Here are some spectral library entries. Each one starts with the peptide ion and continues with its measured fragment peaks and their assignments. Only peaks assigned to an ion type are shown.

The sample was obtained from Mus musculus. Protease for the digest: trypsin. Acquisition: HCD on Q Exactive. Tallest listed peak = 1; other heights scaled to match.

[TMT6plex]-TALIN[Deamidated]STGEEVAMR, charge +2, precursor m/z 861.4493
(102.055,0.04) E immonium
(104.053,0.04) M immonium
(112.087,0.04) R-NH3 immonium
(158.092,0.10) y1-NH3
(175.119,0.41) y1
(187.071,0.04) internal GE
(230.170,0.57) cleaved tag
(289.132,0.08) y2-NH3
(303.223,0.13) a1
(306.159,0.04) y2
(316.113,0.04) internal GEE
(331.217,0.31) b1
(360.169,0.06) y3-NH3
(374.260,0.10) a2
(377.196,0.07) y3
(384.244,0.04) b2-H2O
(402.254,0.51) b2
(476.264,0.19) y4
(487.344,0.14) a3
(515.339,0.65) b3
(600.426,0.05) a4
(605.307,0.13) y5
(628.422,0.29) b4
(743.449,0.40) b5
(791.370,0.05) y7
(830.483,0.08) b6
(852.444,0.09) precursor-H2O++
(892.419,0.06) y8
(931.530,0.04) b7
(961.440,0.04) y9-H2O
(979.450,1.00) y9
(988.550,0.04) b8
(1076.465,0.06) y10-H2O
(1077.445,0.06) y10-NH3
(1094.477,0.48) y10
(1117.591,0.07) b9
(1207.561,0.17) y11
(1246.635,0.12) b10
(1320.646,0.09) y12
(1345.703,0.04) b11
(1391.681,0.10) y13
(1416.742,0.04) b12
Confidence: secure

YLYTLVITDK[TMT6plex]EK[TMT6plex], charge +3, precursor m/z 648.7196
(136.076,1.00) Y immonium
(185.165,0.05) internal LV-CO
(187.144,0.06) internal TL-CO
(213.159,0.04) internal LV
(215.139,0.09) internal TL
(230.170,0.40) cleaved tag
(237.123,0.05) internal YT-CO
(247.107,0.11) internal YT-H2O
(249.159,0.55) a2
(265.118,0.08) internal YT
(277.154,0.25) b2
(314.207,0.05) internal TLV
(360.191,0.18) internal LYT-H2O
(376.275,0.13) y1
(378.202,0.07) internal LYT
(431.791,0.26) y3++
(489.304,0.06) y4++
(505.318,0.05) y2
(523.254,0.03) b4-H2O
(539.828,0.20) y5++
(596.370,0.30) y6++
(645.904,0.26) y7++
(702.446,0.13) y8++
(752.970,0.13) y9++
(834.501,0.07) y10++
(862.575,0.04) y3
(977.602,0.03) y4
(1078.650,0.08) y5
(1191.732,0.05) y6
Confidence: secure

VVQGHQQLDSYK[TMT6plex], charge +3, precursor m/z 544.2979
(101.071,0.15) Q immonium
(110.071,0.46) H immonium
(136.076,0.34) Y immonium
(167.093,0.08) internal GH-CO
(171.149,1.00) a2
(195.088,0.15) internal GH
(199.144,0.22) b2
(230.170,0.50) cleaved tag
(266.124,0.11) internal HQ
(323.146,0.27) internal QGH
(376.275,0.74) y1
(451.205,0.15) internal QGHQ
(539.339,0.33) y2
(608.360,0.04) y3-H2O
(626.371,0.46) y3
(649.340,0.05) b6
(723.386,0.07) y4-H2O
(741.397,0.36) y4
(777.396,0.05) b7
(854.481,0.13) y5
(982.542,0.08) y6
(1093.571,0.05) y7-NH3
(1110.594,0.04) y7
Confidence: secure

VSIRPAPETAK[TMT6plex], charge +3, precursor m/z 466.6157
(102.055,0.07) E immonium
(112.087,0.08) R-NH3 immonium
(145.097,0.10) internal TA-CO
(159.113,0.20) a2
(169.097,0.06) b2-H2O
(173.092,0.06) internal TA
(187.108,0.13) b2
(199.108,0.13) internal PE-CO
(227.102,0.14) internal PE
(230.170,0.75) cleaved tag
(357.224,0.11) internal SIR
(376.276,1.00) y1
(378.726,0.10) y5-H2O++
(447.313,0.83) y2
(456.293,0.18) b4
(548.360,0.51) y3
(596.388,0.44) a6
(606.369,0.13) y9++
(624.383,0.60) b6
(640.880,0.20) y10-H2O++
(649.885,0.25) y10++
(659.395,0.13) y4-H2O
(677.404,0.10) y4
(774.457,0.06) y5
(822.484,0.21) a8
(850.479,0.17) b8
(942.548,0.07) y7
Confidence: secure